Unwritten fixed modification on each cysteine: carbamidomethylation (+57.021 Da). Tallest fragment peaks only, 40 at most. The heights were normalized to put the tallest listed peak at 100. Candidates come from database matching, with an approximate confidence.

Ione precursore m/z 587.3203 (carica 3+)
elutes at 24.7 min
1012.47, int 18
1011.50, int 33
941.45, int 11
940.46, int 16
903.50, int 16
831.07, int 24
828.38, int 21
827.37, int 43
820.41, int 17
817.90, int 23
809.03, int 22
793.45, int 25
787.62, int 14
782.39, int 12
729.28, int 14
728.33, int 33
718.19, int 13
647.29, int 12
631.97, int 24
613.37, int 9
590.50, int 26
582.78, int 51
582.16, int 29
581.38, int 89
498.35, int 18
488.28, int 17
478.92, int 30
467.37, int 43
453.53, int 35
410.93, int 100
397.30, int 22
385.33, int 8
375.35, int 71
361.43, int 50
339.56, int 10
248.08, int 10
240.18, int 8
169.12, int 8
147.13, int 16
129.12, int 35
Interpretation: VSTRHPAAIVDDLHTK
ID confidence: secure, 99%
Modifications: none; Monoisotopic mass: 1758.9377 Da; Share of listed intensity explained: 62%; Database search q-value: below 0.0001; From protein: Bridge-like lipid transfer protein family member 1 (Bltp1, A2AAE1); Neutral mass: 1758.939 Da
Peak annotations: 147.13 [y1+ +K], 248.08 [y2+ +T], 385.33 [y3+ +H], 498.35 [y4+ +L], 613.37 [y5+ +D], 728.33 [y6+ +D], 827.37 [y7+ +V], 940.46 [y8+ +I], 1011.50 [y9+ +A], 361.43 [y10+++ +A], 590.50 [y11++ +P], 787.62 [y14++ +TRH], 831.07 [y15++ +S], 375.35 [b7++], 820.41 [b8+ +A], 410.93 [b8++], 467.37 [b9++ +I], 631.97 [b12++ +VDD], 129.12 [y1-H2O+], 169.12 [b2-H2O+], 729.28 [y6+ 13C], 828.38 [y7+ 13C], 941.45 [y8+ 13C], 1012.47 [y9+ 13C]

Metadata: Species sampled: Mus musculus. Conditions of this sample: strain: Swiss; material: brain synaptic membrane fraction; time: postnatal day 15; extract: immunoprecipitation, on-bead tryptic digest. The peptides come from proteins digested with trypsin. Acquired on Orbitrap Fusion Lumos with HCD. Expect fragment mass errors of up to 0.5 m/z.